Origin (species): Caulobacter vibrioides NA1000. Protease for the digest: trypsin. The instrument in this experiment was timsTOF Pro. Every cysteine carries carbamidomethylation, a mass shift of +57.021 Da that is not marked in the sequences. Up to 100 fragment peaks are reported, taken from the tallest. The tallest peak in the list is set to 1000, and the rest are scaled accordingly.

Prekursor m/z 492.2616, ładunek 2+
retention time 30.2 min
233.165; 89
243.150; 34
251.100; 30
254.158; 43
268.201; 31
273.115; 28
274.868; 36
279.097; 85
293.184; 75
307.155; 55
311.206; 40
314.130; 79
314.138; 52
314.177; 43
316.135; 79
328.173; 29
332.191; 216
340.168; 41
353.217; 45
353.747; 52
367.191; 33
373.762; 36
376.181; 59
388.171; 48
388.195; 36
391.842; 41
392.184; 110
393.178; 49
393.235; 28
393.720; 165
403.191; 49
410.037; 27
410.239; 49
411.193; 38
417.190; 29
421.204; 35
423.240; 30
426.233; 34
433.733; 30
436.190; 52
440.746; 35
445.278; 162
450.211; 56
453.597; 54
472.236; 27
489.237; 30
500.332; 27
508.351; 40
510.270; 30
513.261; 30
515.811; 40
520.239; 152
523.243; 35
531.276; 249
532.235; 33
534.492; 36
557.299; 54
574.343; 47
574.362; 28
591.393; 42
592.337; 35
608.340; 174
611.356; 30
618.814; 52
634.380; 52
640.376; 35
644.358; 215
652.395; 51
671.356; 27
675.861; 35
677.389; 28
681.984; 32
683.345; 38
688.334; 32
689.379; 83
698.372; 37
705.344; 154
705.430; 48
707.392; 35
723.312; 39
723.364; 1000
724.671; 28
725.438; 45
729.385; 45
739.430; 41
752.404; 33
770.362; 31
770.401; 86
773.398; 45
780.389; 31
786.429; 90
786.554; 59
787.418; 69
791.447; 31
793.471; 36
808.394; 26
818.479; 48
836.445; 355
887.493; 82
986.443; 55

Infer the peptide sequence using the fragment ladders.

With a charge of 2+, the precursor at m/z 492.2616 amounts to 982.509 Da as a neutral molecule.

y series, reading in from the C-terminus, initial value water plus a proton (19.018):
y(n) 332.191: +313.173 = a gap (residues unknown)
y(n) 445.278: +113.087 = L/I
y(n) 608.340: +163.062 = Y
y(n) 723.364: +115.024 = D
y(n) 836.445: +113.081 = L/I
MH+ - last y ion: 147.07 = F

The b-ion series, read from the N-terminus, with a start of 1.007 (one proton):
b(n) 376.181: +375.174 = a gap (residues unknown)
b(n) 780.389: +404.208 = a gap (residues unknown)
Difference between MH+ less water and the last b ion: 185.12 = possibly G + K

Given the precursor mass, the b ion at 780.389 and the y ion at 332.191 break bonds that are 128.06 apart: Q

Together the steps give FLDYLQ[gap 185.12], with each open stretch written as its mass. I and L are not distinguished.

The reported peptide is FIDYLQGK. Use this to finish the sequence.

GK weighs 185.116, for the gap of 185.12.
The peptide's calculated mass is 982.512 Da.

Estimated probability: 99%
Labelled peaks: 233.165 a(2); 243.150 b(2)-H2O; 332.191 y(3); 376.181 b(3); 445.278 y(4); 520.239 internal DYLQ; 608.340 y(5); 705.344 y(6)-H2O; 723.364 y(6); 780.389 b(6); 836.445 y(7)